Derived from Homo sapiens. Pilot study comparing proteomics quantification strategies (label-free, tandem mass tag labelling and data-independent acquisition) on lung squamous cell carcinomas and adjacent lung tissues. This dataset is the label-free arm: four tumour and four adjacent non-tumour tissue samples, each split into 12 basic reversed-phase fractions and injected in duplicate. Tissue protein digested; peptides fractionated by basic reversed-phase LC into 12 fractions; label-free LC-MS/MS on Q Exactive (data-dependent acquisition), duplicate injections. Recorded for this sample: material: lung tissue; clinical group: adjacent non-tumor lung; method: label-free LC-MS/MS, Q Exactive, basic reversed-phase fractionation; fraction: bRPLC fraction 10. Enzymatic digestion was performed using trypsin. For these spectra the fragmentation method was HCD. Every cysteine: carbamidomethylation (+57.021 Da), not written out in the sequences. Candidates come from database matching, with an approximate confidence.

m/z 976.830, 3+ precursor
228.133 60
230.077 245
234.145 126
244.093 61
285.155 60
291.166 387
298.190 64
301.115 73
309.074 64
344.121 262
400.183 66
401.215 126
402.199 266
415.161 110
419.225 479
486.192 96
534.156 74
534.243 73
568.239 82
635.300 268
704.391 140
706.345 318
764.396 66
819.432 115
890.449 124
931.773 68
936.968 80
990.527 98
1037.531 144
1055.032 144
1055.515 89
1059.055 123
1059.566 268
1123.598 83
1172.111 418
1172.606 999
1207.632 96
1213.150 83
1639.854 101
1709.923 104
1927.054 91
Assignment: VANDNAPEHALRPGFLSTFALATDQGSK with an M+1 precursor
Match probability: 0.90
Alternative assignments: -
Mods: none | Formula: C128H199N37O42 | Share of listed intensity explained: 85% | Bond coverage: 17 of 27 | From protein: Ragulator complex protein LAMTOR3 (LAMTOR3, Q9UHA4) | Position in protein: 35-62 | Species: Homo sapiens | Precursor neutral mass: 2927.468 Da (M+1 peak)
Annotated peaks:
1172.606 → y(22)²⁺ iso1
419.225 → y(4)
1172.111 → y(22)²⁺
291.166 → y(3)
706.345 → y(7)
1059.566 → y(20)²⁺ iso1
635.300 → y(6)
402.199 → y(4)-NH3
344.121 → int. NDN
230.077 → int. ND
1037.531 → y(10)
1055.032 → b(20)²⁺
234.145 → y(2)
401.215 → y(4)-H2O
890.449 → y(9)
1059.055 → y(20)²⁺
819.432 → y(8)
415.161 → int. ANDN
1639.854 → y(16)
990.527 → y(19)²⁺
1207.632 → y(23)²⁺
1123.598 → y(21)²⁺
568.239 → b(6)-NH3
936.968 → b(18)-H2O²⁺
301.115 → int. AND
534.243 → y(5)
400.183 → b(4)
244.093 → int. DQ
285.155 → b(3)